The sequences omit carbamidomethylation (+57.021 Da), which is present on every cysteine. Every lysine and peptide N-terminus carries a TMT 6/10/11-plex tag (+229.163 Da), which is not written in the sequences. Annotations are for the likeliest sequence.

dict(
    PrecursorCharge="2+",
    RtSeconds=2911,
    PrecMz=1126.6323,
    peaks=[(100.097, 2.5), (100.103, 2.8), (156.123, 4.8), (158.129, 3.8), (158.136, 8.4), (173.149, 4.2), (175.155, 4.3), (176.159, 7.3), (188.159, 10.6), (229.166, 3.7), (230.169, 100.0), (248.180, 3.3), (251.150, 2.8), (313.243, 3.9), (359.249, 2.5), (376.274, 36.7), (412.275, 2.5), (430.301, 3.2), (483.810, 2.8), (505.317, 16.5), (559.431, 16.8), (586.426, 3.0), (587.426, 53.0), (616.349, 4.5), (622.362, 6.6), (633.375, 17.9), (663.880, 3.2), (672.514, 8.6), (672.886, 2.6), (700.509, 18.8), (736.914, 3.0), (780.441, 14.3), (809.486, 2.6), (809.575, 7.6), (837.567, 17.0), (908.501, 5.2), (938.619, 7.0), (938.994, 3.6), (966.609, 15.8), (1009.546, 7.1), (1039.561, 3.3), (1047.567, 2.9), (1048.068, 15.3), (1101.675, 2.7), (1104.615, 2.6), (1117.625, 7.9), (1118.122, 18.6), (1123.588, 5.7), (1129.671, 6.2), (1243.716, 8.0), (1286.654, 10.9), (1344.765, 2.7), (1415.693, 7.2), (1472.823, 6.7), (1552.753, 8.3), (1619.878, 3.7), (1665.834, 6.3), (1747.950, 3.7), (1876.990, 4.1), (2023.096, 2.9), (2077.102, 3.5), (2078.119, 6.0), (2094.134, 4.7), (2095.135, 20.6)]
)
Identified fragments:
  376.274 y1
  505.317 y2
  633.375 y3
  780.441 y4
  908.501 y5
  1009.546 y6
  1123.588 y7
  1286.654 y8
  1415.693 y9
  1552.753 y10
  1665.834 y11
  587.426 b1
  700.509 b2
  837.567 b3
  966.609 b4
  1129.671 b5
  1243.716 b6
  622.362 b6(2+)
  1344.765 b7
  672.886 b7(2+)
  1472.823 b8
  736.914 b8(2+)
  1619.878 b9
  1747.950 b10
  1876.990 b11
  938.994 b11(2+)
  359.249 y1-NH3
  616.349 y3-NH3
  663.880 b7-H2O(2+)
  559.431 a1
  672.514 a2
  809.575 a3
  938.619 a4
  1101.675 a5
  1117.625 parent-H2O(2+)
  1118.122 parent-NH3(2+)
  251.150 LH internal
  230.169 cleaved tag
Peptide candidates:
1. KLHEYNTQFQEK (99%)
Chemical formula: C94[13C]12H165N22[15N]3O28
Calculated monoisotopic mass: 2251.2570 Da
Precursor error: -3.1 ppm
Bonds covered: 11 of 11
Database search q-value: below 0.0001
Protein: Phosphatidylinositol 3-kinase regulatory subunit alpha (Pik3r1, P26450)
Organism: Mus musculus
Measured neutral mass: 2251.250 Da
Order not shown by the fragments: none

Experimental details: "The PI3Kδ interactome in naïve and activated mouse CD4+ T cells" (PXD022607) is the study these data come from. organism=Mus musculus. Experimental condition: material: CD4+ T cell blasts; extract: streptavidin affinity purification; mixed: p110δ-AviTag vs control pull-down, unstimulated vs TCR-stimulated. Cleaved with trypsin. Instrument: Q Exactive Plus, HCD.